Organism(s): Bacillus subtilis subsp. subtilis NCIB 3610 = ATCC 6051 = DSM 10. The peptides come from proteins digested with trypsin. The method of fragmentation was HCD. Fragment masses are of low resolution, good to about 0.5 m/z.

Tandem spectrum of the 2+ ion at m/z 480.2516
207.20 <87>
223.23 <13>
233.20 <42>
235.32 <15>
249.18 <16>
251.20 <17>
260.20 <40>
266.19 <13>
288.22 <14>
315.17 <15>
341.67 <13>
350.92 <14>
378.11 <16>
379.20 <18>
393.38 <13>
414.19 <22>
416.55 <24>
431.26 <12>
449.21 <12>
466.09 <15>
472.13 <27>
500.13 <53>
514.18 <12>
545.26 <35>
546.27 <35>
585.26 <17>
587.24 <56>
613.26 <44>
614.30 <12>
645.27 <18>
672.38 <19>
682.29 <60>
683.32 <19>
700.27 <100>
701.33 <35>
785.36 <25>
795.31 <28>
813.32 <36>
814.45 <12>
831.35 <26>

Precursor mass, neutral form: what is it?
From (m/z − 1.00728) × 2 we get 958.489 Da.

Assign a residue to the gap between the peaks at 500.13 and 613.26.
For a gap of 113.13, the match is leucine or isoleucine (L/I), with residue mass 113.08.

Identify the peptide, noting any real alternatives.
SFQHISLQ, probability 95%

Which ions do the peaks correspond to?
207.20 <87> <a2>
223.23 <13> <unknown>
233.20 <42> <unknown>
235.32 <15> <unknown>
249.18 <16> <unknown>
251.20 <17> <unknown>
260.20 <40> <y2>
266.19 <13> <unknown>
288.22 <14> <unknown>
315.17 <15> <unknown>
341.67 <13> <unknown>
350.92 <14> <unknown>
378.11 <16> <unknown>
379.20 <18> <unknown>
393.38 <13> <unknown>
414.19 <22> <unknown>
416.55 <24> <unknown>
431.26 <12> <unknown>
449.21 <12> <unknown>
466.09 <15> <unknown>
472.13 <27> <unknown>
500.13 <53> <b4>
514.18 <12> <unknown>
545.26 <35> <unknown>
546.27 <35> <unknown>
585.26 <17> <a5>
587.24 <56> <unknown>
613.26 <44> <b5>
614.30 <12> <b5 isotope>
645.27 <18> <unknown>
672.38 <19> <unknown>
682.29 <60> <b6-H2O>
683.32 <19> <b6-H2O isotope>
700.27 <100> <b6>
701.33 <35> <b6 isotope>
785.36 <25> <a7>
795.31 <28> <b7-H2O>
813.32 <36> <b7>
814.45 <12> <b7 isotope>
831.35 <26> <unknown>

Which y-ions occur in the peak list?
y2.